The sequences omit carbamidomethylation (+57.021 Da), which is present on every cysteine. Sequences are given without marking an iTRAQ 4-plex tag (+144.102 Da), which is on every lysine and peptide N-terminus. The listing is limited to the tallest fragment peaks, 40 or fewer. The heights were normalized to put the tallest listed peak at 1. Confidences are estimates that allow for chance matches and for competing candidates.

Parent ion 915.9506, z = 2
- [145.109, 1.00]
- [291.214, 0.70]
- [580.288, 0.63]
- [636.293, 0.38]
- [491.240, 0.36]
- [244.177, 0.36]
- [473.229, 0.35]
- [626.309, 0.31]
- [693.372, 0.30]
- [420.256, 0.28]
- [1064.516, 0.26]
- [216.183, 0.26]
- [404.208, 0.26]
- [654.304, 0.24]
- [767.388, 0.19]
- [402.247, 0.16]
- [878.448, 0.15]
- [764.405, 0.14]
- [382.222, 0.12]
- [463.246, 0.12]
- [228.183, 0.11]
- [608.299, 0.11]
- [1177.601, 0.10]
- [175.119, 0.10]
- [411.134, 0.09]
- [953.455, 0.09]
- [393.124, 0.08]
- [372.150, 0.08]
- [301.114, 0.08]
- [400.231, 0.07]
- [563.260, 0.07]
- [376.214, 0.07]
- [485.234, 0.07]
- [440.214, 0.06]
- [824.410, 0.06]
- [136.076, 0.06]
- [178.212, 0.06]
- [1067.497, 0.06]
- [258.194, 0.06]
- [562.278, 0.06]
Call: VCSYLGENALCEK
Chance of being right: 99%
PTMs: only the fixed ones | Specificity: one end was not made by the enzyme
Ions assigned: 291.214 y(1), 420.256 y(2), 580.288 y(3), 693.372 y(4), 764.405 y(5), 878.448 y(6), 1064.516 y(8), 1177.601 y(9), 244.177 b(1), 404.208 b(2), 491.240 b(3), 654.304 b(4), 767.388 b(5), 824.410 b(6), 953.455 b(7), 1067.497 b(8), 402.247 y(2)-H2O, 562.278 y(3)-H2O, 563.260 y(3)-NH3, 473.229 b(3)-H2O, 636.293 b(4)-H2O, 216.183 a(1), 376.214 a(2), 463.246 a(3), 626.309 a(4), 301.114 int. GEN, 372.150 int. GENA, 393.124 int. CSY-H2O, 411.134 int. CSY, 136.076 Imm-Y, 145.109 whole tag

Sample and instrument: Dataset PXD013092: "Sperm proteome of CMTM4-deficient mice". The sample was obtained from Mus musculus. Conditions of this sample: material: sperm; itraq mix: Cmtm4 knockout and wild type. The digesting enzyme was trypsin. Analysis was carried out on Q Exactive.